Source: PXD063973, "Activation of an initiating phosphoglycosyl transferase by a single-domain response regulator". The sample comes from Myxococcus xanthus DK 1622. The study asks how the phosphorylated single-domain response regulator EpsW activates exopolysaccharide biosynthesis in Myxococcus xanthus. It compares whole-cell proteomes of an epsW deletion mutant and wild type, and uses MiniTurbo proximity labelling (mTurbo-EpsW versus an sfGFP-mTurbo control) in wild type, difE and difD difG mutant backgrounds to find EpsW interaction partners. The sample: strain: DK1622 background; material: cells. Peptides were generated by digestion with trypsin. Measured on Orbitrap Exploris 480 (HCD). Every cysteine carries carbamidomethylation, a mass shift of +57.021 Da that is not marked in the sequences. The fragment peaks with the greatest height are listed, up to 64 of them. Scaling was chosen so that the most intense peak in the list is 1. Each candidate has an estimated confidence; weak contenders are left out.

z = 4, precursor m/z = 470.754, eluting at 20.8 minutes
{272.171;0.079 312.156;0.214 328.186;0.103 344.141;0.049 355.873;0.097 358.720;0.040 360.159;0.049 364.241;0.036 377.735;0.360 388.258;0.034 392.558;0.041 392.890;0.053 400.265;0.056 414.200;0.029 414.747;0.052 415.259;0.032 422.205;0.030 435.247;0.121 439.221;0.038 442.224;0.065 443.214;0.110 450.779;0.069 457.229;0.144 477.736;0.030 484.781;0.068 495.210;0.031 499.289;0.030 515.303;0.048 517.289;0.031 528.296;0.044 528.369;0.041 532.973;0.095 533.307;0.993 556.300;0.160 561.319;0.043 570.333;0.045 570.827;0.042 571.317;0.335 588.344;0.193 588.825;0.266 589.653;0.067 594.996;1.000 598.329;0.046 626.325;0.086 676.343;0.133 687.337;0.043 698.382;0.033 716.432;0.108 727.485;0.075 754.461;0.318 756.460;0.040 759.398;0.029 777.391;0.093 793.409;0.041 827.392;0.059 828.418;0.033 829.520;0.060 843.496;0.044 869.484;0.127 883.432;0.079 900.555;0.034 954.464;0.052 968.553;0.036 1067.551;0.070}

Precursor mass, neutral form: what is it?
The value is 1878.987 Da, the product of (m/z − 1.00728) and 4.

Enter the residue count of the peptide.
Its length is 16 residues.

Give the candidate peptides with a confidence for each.
VEVDLMQPVDPEKKPR [0.99]

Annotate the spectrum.
y9²⁺: 533.307
y6²⁺: 377.735
y6: 754.461
y10-NH3²⁺: 588.825
int PVD: 312.156
b5: 556.300
int EVDL: 457.229
y7: 869.484
y7²⁺: 435.247
b4: 443.214
b3: 328.186
y9³⁺: 355.873
y2: 272.171
y8²⁺: 484.781
y3: 400.265
int DLM: 360.159
b6: 687.337
y4: 528.369
y8: 968.553

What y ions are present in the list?
y2, y3, y4, y6, y7, y8 and y9.